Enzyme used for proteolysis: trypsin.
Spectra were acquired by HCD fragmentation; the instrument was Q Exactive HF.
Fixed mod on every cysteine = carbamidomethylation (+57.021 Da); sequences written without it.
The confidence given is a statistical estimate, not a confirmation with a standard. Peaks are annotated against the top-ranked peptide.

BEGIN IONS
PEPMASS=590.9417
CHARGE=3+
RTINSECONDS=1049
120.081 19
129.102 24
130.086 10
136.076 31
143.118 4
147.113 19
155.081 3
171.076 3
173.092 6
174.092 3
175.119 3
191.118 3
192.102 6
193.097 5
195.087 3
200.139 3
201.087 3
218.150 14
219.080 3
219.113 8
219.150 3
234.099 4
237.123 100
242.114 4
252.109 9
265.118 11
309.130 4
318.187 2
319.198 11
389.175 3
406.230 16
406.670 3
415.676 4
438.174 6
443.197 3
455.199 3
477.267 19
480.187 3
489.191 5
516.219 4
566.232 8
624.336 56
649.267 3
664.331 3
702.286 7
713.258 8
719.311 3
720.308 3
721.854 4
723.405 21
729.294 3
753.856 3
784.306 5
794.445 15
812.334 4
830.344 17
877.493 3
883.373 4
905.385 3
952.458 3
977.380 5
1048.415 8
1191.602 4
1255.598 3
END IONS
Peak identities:
m/z 237.123: a2
m/z 624.336: y6
m/z 136.076: immonium Y
m/z 129.102: y1-H2O
m/z 723.405: y7
m/z 120.081: immonium F
m/z 147.113: y1
m/z 477.267: y5
m/z 830.344: b8
m/z 406.230: y4
m/z 794.445: y8
m/z 218.150: y2
m/z 265.118: b2
m/z 319.198: y3
m/z 130.086: y1-NH3
m/z 252.109: internal GGH
m/z 1048.415: b10
m/z 219.113: internal FA
m/z 702.286: b7
m/z 173.092: internal TA
m/z 977.380: b9
m/z 489.191: b9²⁺
m/z 1191.602: y12-CH4SO
m/z 721.854: y15-CH4SO²⁺
m/z 812.334: b8-H2O
m/z 415.676: b8²⁺
m/z 309.130: internal GGHG
m/z 516.219: b5
m/z 480.187: b9-H2O²⁺
m/z 753.856: y15²⁺
m/z 200.139: y2-H2O
m/z 191.118: internal FA-CO
m/z 406.670: b8-H2O²⁺
m/z 1255.598: y12
m/z 155.081: internal TA-H2O
m/z 195.087: internal GH
m/z 219.080: internal M[Oxidation]A
Peptide: TYGGHGEQM[Oxidation]AVFASTAK, near certain, 99%
Modified residues: oxidation on M9; Theoretical neutral mass: 1769.8043 Da; Mass error: -0.6 ppm; Share of listed intensity explained: 82%; Backbone bonds with an ion: 12 of 16; Precursor neutral mass: 1769.803 Da